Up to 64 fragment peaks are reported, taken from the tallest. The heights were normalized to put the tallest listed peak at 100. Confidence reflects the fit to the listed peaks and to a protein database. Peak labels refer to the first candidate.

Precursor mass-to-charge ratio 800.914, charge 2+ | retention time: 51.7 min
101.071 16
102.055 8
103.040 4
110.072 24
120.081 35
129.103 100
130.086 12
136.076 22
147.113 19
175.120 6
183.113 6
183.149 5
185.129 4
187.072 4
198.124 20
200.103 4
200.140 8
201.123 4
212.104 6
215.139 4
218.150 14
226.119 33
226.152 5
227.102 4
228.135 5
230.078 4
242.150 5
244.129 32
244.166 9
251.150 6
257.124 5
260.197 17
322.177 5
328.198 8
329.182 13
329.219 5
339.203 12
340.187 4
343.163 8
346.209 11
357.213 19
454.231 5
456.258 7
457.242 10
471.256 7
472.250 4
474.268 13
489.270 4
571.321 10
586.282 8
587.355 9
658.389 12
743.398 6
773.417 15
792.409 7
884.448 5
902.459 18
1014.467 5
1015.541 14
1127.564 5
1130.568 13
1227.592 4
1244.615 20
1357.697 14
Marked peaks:
  147.113 y1
  218.150 y2
  346.209 y3
  474.268 y4
  587.355 y5
  658.389 y6
  773.417 y7
  902.459 y8
  1015.541 y9
  1130.568 y10
  1244.615 y11
  1357.697 y12
  743.398 y13^2+
  244.129 b2
  357.213 b3
  471.256 b4
  586.282 b5
  1014.467 b9
  1127.564 b10
  129.103 y1-18
  130.086 y1-17
  200.140 y2-18
  201.123 y2-17
  328.198 y3-18
  329.182 y3-17
  456.258 y4-18
  457.242 y4-17
  884.448 y8-18
  1227.592 y11-17
  226.119 b2-18
  227.102 b2-17
  339.203 b3-18
  340.187 b3-17
  454.231 b4-17
  329.219 a3
  185.129 AL internal
  187.072 DA internal
  200.103 QA internal
  228.135 LN internal
  230.078 ND internal
  242.150 LQ internal
  257.124 QQ internal
  343.163 LND internal
  101.071 imm. Q
  102.055 imm. E
Interpretation: N(deam)KLNDLEDALQQAK (prob. 0.99)
Modified residues: deamidation on N1
Calculated mass: 1599.8104 Da
Explained intensity: 74%
Protein: Keratin, type II cytoskeletal 1 (KRT1, P04264)
Protein positions: 442-455
Species: Homo sapiens
Stretches of unproven order: none

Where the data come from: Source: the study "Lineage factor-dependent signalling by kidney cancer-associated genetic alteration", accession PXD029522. Material from Homo sapiens was analysed. The sample: material: cells; health: clear cell renal cell carcinoma; treatment: anti-HIF2A pull-down. Digestion was done with trypsin. MS instrument: Q Exactive | fragmentation: HCD.